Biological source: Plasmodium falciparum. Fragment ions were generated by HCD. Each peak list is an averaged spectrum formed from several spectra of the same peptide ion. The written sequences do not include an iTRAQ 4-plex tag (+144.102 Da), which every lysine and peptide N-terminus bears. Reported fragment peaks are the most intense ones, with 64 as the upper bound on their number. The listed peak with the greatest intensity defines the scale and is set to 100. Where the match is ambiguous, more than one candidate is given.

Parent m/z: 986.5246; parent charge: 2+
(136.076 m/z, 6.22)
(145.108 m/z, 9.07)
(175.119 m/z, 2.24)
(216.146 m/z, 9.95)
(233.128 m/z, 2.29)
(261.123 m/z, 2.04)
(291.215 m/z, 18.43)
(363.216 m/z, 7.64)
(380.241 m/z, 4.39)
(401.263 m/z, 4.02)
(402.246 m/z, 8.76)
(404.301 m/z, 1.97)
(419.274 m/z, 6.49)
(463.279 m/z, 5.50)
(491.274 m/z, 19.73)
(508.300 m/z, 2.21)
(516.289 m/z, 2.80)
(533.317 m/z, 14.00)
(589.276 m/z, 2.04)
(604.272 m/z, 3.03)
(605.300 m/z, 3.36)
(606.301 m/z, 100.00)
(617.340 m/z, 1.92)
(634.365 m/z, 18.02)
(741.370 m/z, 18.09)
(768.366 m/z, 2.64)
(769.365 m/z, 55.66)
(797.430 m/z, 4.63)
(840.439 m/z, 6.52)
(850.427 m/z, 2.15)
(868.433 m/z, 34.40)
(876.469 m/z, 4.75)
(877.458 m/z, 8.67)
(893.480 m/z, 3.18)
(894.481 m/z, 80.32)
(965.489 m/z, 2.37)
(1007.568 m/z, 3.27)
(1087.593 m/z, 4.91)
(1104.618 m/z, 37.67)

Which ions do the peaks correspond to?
{"606.301": "b4", "894.481": "y6", "769.365": "b5", "1104.618": "y8", "868.433": "b6", "491.274": "b3", "291.215": "y1", "741.370": "a5", "634.365": "y4", "533.317": "y3", "216.146": "b1", "145.108": "intact tag", "402.246": "y2-NH3", "877.458": "y6-NH3", "363.216": "b2", "840.439": "a6", "419.274": "y2", "136.076": "imm. Y", "463.279": "a3", "1087.593": "y8-NH3", "876.469": "y6-H2O", "797.430": "y5", "401.263": "y2-H2O", "1007.568": "y7", "604.272": "internal PYTNQ", "516.289": "y3-NH3", "965.489": "b7", "233.128": "internal PY-CO", "850.427": "b6-H2O", "261.123": "internal PY", "589.276": "b4-NH3", "617.340": "y4-NH3"}

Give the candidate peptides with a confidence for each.
AFQDYVPIPYTNQK
Confidence: near certain, 99%